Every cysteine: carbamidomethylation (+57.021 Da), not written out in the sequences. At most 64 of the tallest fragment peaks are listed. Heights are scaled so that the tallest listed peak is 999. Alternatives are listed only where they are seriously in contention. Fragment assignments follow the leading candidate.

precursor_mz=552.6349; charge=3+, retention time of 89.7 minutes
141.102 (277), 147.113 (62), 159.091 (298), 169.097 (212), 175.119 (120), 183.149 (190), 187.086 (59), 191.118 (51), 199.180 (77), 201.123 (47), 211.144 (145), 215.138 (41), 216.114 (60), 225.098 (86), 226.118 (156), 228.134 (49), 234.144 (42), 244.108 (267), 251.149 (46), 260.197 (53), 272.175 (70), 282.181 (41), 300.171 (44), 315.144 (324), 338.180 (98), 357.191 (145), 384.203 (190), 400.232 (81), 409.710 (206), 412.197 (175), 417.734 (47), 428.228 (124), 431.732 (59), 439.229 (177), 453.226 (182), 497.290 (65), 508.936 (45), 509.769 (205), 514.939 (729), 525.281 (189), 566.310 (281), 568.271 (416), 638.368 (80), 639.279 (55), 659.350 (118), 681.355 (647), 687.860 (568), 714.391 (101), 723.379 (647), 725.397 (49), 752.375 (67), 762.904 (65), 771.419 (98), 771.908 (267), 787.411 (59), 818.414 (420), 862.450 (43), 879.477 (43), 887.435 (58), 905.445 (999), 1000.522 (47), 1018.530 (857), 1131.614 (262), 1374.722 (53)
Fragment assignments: 175.12 -> y1 | 338.18 -> y2 | 439.23 -> y3 | 568.27 -> y4 | 681.36 -> y5 | 818.41 -> y6 | 409.71 -> y6 2+ | 905.45 -> y7 | 453.23 -> y7 2+ | 1018.53 -> y8 | 509.77 -> y8 2+ | 1131.61 -> y9 | 566.31 -> y9 2+ | 659.35 -> y10 2+ | 1374.72 -> y11 | 687.86 -> y11 2+ | 723.38 -> y12 2+ | 771.91 -> y13 2+ | 514.94 -> y13 3+ | 211.14 -> b2 | 282.18 -> b3 | 525.28 -> b5 | 638.37 -> b6 | 887.44 -> y7-H2O | 1000.52 -> y8-H2O | 762.90 -> y13-H2O 2+ | 183.15 -> a2 | 497.29 -> a5 | 141.10 -> PA-CO internal | 169.10 -> PA internal | 201.12 -> LS internal | 216.11 -> GW-CO internal | 225.10 -> SH internal | 226.12 -> PAG internal | 244.11 -> GW internal | 251.15 -> HL internal | 272.18 -> WI-CO internal | 300.17 -> WI internal | 315.14 -> AGW internal | 357.19 -> GWI internal | 412.20 -> PAGW internal | 428.23 -> AGWI internal | 159.09 -> imm(W)
Ranked matches:
1. LPAGWILSHLETYR | confident
Molecular formula: C78H118N20O20; Monoisotopic mass: 1654.8831 Da; Mass error: -0.2 ppm; Cleavages seen: 13 of 13; Source protein: Cytochrome c oxidase subunit 8A, mitochondrial (COX8A, P10176); Protein positions: 53-66; Observed mass: 1654.883 Da

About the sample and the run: The specimen is from Homo sapiens. Note that fragmentation was by HCD.